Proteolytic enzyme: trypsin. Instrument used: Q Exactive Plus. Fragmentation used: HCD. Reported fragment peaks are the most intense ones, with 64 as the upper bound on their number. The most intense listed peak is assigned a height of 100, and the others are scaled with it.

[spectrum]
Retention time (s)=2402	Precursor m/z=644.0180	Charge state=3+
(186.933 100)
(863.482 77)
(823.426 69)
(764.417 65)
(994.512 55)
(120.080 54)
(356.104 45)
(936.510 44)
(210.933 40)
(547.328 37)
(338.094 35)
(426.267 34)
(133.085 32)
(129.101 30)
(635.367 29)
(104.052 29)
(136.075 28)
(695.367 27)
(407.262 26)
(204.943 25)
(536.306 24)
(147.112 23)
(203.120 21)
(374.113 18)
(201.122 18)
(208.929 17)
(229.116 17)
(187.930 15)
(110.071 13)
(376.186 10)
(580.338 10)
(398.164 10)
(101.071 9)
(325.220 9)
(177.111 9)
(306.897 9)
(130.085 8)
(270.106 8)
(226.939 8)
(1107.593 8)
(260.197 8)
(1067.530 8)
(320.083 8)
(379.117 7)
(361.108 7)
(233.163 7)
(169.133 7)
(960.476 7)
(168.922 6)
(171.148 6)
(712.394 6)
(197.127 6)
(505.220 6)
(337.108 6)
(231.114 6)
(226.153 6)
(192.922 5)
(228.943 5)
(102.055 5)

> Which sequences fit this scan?
KPVTPGDQLMVEVEFLK 0.99

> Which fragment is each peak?
101.071 is immonium Q, 102.055 is immonium E, 104.052 is immonium M, 120.080 is immonium F, 129.101 is y1-H2O, 130.085 is y1-NH3, 147.112 is y1, 169.133 is int(PV-CO), 197.127 is int(PV), 201.122 is int(VT), 203.120 is int(MV-CO), 226.153 is b2, 229.116 is int(VE), 231.114 is int(MV), 260.197 is y2, 270.106 is int(PGD), 325.220 is b3, 376.186 is int(VEF), 398.164 is int(PGDQ), 407.262 is y3, 426.267 is b4, 536.306 is y4, 580.338 is b6, 635.367 is y5, 695.367 is b7, 764.417 is y6, 823.426 is b8, 863.482 is y7, 936.510 is b9, 994.512 is y8, 1067.530 is b10, 1107.593 is y9

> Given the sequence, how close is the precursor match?
The theoretical m/z is 644.0167, which gives an error of +2.1 ppm.

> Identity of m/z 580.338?
The annotation at m/z 580.338 is b6, which stands for the first 6 residues (KPVTPG), charge 1+.